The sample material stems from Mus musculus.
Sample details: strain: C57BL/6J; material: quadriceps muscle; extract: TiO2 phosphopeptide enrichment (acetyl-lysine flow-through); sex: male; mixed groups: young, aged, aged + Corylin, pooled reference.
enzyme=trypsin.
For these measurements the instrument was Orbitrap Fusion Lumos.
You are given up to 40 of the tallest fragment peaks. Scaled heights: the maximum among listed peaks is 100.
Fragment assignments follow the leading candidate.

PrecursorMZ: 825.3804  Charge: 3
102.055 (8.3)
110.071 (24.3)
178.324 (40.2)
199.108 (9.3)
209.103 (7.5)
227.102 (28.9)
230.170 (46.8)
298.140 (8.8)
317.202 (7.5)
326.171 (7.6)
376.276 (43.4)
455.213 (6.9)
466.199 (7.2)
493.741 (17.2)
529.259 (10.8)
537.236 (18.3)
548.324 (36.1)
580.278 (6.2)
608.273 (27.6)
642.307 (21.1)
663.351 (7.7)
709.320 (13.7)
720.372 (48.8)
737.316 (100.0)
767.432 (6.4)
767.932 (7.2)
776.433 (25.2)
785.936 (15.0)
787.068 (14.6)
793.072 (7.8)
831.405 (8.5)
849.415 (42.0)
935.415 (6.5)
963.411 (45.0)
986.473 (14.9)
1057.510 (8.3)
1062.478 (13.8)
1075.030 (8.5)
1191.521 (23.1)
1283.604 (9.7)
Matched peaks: 376.28 y1; 548.32 y3; 663.35 y4; 720.37 y5; 849.42 y6; 986.47 y7; 493.74 y7++; 1057.51 y8; 529.26 y8++; 1283.60 y10; 642.31 y10++; 317.20 b1; 466.20 b2; 537.24 b3; 608.27 b4; 737.32 b5; 963.41 b7; 1062.48 b8; 1191.52 b9; 831.41 y6-H2O; 580.28 a4; 709.32 a5; 935.42 a7; 199.11 internal EP-CO; 209.10 internal AH; 227.10 internal EP; 298.14 internal AEP; 326.17 internal PEV; 455.21 internal EPEV; 102.06 imm. E; 110.07 imm. H; 230.17 tag ion
Leading candidate: [TMT6plex]-SC[Methylthio]AAEPEVEPEAHEGDGDK[TMT6plex] - 99%
Mods: a TMT 6/10/11-plex tag on the N-terminus, methylthio (MMTS) blocking on C2 and a TMT 6/10/11-plex tag on K19
Chemical formula: C96[13C]8H162N24[15N]2O39S2
Explained intensity: 85%
Protein's organism: Mus musculus
Residues the ladder does not order: P6-E7, P10-E11, G17-D18